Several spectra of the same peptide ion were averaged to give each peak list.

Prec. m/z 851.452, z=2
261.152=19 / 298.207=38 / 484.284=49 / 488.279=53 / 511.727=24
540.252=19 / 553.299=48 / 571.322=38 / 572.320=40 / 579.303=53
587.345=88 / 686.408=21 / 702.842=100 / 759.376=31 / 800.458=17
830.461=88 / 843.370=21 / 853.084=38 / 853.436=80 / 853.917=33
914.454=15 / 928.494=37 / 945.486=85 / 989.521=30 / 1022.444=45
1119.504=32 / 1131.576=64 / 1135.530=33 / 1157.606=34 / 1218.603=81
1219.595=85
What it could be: {"ALLWSWDGSVVGGLGGK": "almost certain"}
Mods: none
Matched intensity: 62%
Bond coverage: 10 of 16
Order taken from the database: A1-L2, G8-S9, G12-L14, G15-K17
Assignments: 261.152 (y3) | 488.279 (y6) | 587.345 (y7) | 686.408 (y8) | 830.461 (y10) | 945.486 (y11) | 1131.576 (y12) | 1218.603 (y13) | 702.842 (y14²⁺) | 759.376 (y15²⁺) | 298.207 (b3) | 484.284 (b4) | 571.322 (b5) | 553.299 (b5-H2O) | 1219.595 (y13 isotope)

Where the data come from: Biological source: Zea mays. Tandem mass spectra were obtained by CID.